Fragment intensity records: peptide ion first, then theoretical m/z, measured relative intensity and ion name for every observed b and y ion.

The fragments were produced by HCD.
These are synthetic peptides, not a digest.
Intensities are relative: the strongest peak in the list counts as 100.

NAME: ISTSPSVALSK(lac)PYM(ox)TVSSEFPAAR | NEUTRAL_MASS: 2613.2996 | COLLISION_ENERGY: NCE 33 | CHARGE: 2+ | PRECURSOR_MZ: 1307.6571
Peak m/z  Rel. Int. (%)  label
175.1190  33  y1
201.1234  13  b2
414.2459  60  y4
561.3143  44  y5
690.3569  13  y6
864.4210  34  y8
963.4894  20  y9
1064.5371  23  y10
1471.6886  100  y13
1758.8367  29  y15

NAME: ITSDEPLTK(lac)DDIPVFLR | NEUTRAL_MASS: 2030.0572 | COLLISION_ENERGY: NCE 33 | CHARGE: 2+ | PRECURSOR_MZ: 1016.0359
Peak m/z  Rel. Int. (%)  label
175.1190  19  y1
215.1390  19  b2
288.2030  11  y2
302.1711  6  b3
417.1980  12  b4
435.2714  16  y3
534.3398  3  y4
546.2406  6  b5
631.3926  100  y5
638.3508  3  y10 2+
643.2933  5  b6
743.4192  25  y12 2+
744.4767  54  y6
756.3774  2  b7
859.5036  25  y7
974.5306  49  y8
1057.5411  1  b9
1174.6466  46  y9
1275.6943  65  y10
1388.7784  14  y11
1485.8312  97  y12
1614.8738  5  y13
1729.9006  3  y14
1816.9327  7  y15

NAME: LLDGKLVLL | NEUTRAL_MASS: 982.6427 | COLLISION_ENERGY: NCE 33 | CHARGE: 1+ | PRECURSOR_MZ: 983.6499
Peak m/z  Rel. Int. (%)  label
227.1754  18  b2
245.1860  2  y2
342.2024  17  b3
399.2238  14  b4
527.3188  55  b5
640.4028  100  b6
739.4713  75  b7
852.5553  22  b8

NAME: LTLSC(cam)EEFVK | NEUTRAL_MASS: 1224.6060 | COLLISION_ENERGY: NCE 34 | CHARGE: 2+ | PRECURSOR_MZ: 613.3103
Peak m/z  Rel. Int. (%)  label
147.1128  14  y1
215.1390  35  b2
246.1812  8  y2
326.1711  1  y5 2+
393.2496  17  y3
406.1864  3  y6 2+
415.2551  1  b4
449.7024  2  y7 2+
506.2444  3  y8 2+
522.2922  12  y4
556.7682  1  y9 2+
651.3348  12  y5
811.3655  29  y6
898.3975  100  y7
980.4393  1  b8
1011.4816  68  y8
1112.5293  25  y9

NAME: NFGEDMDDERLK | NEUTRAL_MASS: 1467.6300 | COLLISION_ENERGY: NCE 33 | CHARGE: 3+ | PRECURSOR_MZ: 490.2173
Peak m/z  Rel. Int. (%)  label
147.1128  33  y1
208.6526  3  y3 2+
260.1969  9  y2
262.1186  16  b2
273.1739  26  y4 2+
319.1401  3  b3
330.6874  29  y5 2+
388.2009  13  y6 2+
416.2980  24  y3
453.7211  51  y7 2+
511.2346  52  y8 2+
545.3406  65  y4
575.7559  19  y9 2+
604.2666  62  y10 2+
660.3675  61  y5
677.8008  9  y11 2+
775.3945  100  y6
906.4349  38  y7
1021.4619  53  y8
1150.5045  4  y9
1207.5260  6  y10

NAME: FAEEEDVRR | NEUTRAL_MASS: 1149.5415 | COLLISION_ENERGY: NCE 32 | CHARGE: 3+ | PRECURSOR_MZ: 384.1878
Peak m/z  Rel. Int. (%)  label
166.1137  2  y2 2+
175.1190  46  y1
215.6479  100  y3 2+
219.1128  12  b2
273.1613  16  y4 2+
331.2201  2  y2
337.6826  21  y5 2+
402.2039  35  y6 2+
430.2885  9  y3
466.7253  56  y7 2+
502.2438  95  y8 2+
545.3154  3  y4
674.3580  2  y5
803.4006  2  y6

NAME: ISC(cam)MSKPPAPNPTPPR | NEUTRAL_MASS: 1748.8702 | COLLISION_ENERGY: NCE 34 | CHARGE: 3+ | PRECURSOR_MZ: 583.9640
Peak m/z  Rel. Int. (%)  label
175.1190  32  y1
185.1159  2  y3 2+
201.1234  17  b2
272.1717  4  y2
284.1661  14  y5 2+
341.1876  2  y6 2+
361.1540  6  b3
369.2245  37  y3
389.7140  15  y7 2+
470.2722  13  y4
522.2853  81  y10 2+
567.3250  97  y5
579.2265  3  b5
586.3328  6  y11 2+
629.8488  6  y12 2+
681.3679  16  y6
695.3690  10  y13 2+
707.3215  9  b6
775.3843  7  y14 2+
778.4206  35  y7
818.9003  11  y15 2+
849.4577  7  y8
946.5105  27  y9
972.4641  7  b9
1043.5632  100  y10
1171.6582  2  y11
1258.6902  4  y12

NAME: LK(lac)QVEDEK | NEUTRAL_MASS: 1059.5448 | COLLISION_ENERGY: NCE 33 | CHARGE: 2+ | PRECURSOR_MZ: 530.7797
Peak m/z  Rel. Int. (%)  label
147.1128  20  y1
276.1554  50  y2
314.2074  67  b2
391.1823  26  y3
442.2660  23  b3
474.2376  24  y7 2+
520.2249  37  y4
541.3344  5  b4
619.2933  54  y5
670.3770  1  b5
747.3519  100  y6
914.4465  1  b7
947.4680  66  y7

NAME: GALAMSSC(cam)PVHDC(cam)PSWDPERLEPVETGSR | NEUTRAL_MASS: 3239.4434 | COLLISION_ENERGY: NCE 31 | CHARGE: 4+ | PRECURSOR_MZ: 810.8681
Peak m/z  Rel. Int. (%)  label
129.0659  2  b2
175.1190  5  y1
242.1499  42  b3
313.1870  18  b4
373.1956  2  y7 2+
420.2201  8  y4
444.2275  2  b5
572.3094  5  y10 2+
685.3572  100  y12 2+
742.8706  3  y13 2+
745.3839  10  y7
756.3430  11  y19 3+
789.3658  1  y20 3+
821.7168  16  y21 3+
835.9103  2  y14 2+
874.4265  2  y8
875.0603  6  y22 3+
879.4263  2  y15 2+
904.0710  7  y23 3+
933.0817  23  y24 3+
976.7618  17  y25 3+
987.5106  2  y9
1000.4409  11  y26 3+
1007.9680  20  y17 2+
1065.4814  13  y18 2+
1134.0109  13  y19 2+
1183.5452  3  y20 2+
1184.0194  4  b21 2+
1232.0715  16  y21 2+
1369.7070  3  y12

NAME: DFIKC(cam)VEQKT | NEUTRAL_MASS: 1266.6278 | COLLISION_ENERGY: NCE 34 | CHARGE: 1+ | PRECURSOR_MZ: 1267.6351
Peak m/z  Rel. Int. (%)  label
248.1605  11  y2
263.1026  96  b2
376.1867  51  b3
504.2816  19  b4
505.2617  11  y4
604.3301  17  y5
664.3123  100  b5
763.3807  48  b6
764.3607  41  y6
892.4557  51  y7
1005.5397  5  y8
1020.4819  15  b8
1148.5769  23  b9
1152.6082  6  y9

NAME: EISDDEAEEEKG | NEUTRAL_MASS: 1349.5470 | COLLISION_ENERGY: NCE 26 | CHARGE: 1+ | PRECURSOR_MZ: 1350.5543
Peak m/z  Rel. Int. (%)  label
462.2195  59  y4
591.2620  81  y5
662.2991  63  y6
689.2625  55  b6
760.2996  47  b7
791.3417  70  y7
889.3422  84  b8
906.3687  93  y8
1018.3848  100  b9
1021.3956  38  y9
1108.4276  75  y10
1147.4274  96  b10